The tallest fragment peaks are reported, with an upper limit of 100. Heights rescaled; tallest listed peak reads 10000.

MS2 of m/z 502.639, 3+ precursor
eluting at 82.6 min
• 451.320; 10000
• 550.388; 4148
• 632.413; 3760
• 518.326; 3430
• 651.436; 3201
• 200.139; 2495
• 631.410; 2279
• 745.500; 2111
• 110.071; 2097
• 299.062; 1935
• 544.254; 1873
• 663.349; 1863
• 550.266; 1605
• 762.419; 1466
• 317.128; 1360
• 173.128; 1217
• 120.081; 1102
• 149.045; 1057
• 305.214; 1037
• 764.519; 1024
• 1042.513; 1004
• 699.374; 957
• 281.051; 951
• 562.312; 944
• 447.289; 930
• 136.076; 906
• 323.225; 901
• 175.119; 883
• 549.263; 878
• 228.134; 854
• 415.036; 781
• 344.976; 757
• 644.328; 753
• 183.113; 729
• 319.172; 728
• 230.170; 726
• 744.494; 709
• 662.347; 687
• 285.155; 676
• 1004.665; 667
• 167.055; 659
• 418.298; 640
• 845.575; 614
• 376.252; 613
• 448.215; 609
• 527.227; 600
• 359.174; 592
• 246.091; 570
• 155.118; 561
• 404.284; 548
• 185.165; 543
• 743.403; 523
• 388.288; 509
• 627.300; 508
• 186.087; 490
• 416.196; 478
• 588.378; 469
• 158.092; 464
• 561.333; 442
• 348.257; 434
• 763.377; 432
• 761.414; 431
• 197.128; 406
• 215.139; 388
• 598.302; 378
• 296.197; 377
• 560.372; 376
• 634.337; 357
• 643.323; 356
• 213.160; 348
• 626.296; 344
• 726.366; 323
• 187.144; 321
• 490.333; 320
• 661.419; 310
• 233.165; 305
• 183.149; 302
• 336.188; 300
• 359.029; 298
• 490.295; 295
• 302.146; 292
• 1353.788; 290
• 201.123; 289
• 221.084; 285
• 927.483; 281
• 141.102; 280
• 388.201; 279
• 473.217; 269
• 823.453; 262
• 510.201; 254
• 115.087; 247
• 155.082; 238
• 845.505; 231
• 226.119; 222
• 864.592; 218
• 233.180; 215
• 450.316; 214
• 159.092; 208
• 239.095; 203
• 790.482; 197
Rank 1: NLMNAVVLTVK(tmtpro)
Posterior probability: 0.99
Alternative assignments: n/a
Modified residues: a TMTpro tag on K11
Elemental formula: C61[13C]7H121N15[15N]2O18S
Calculated mass: 1504.8972 Da
Cleavages seen: 9 of 10
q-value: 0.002
From protein: Catenin alpha-2 (Ctnna2, A0ABK0LFY4)
Position in protein: 884-894
Taxon: Rattus norvegicus
Precursor neutral mass: 1504.895 Da
Residues the ladder does not order: N1-L2
What each peak is: 200.139 a2, 228.134 b2, 285.155 int. NAV, 305.214 whole tag, 317.128 int. MNA, 359.174 b3, 416.196 int. MNAV, 451.320 y1, 473.217 b4, 527.227 b5-NH3, 544.254 b5, 550.388 y2, 626.296 b6-NH3, 643.323 b6, 651.436 y3, 764.519 y4, 845.575 y5-H2O

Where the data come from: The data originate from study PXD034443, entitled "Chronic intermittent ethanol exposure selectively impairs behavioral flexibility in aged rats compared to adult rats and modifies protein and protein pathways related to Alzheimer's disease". Organism of origin: Rattus norvegicus. Conditions of this sample: material: hippocampus; time: young adult (8 weeks old at start); tmt mix: ethanol gavage and water gavage rats; fraction: 12. Digestion: trypsin. MS used: Q Exactive HF.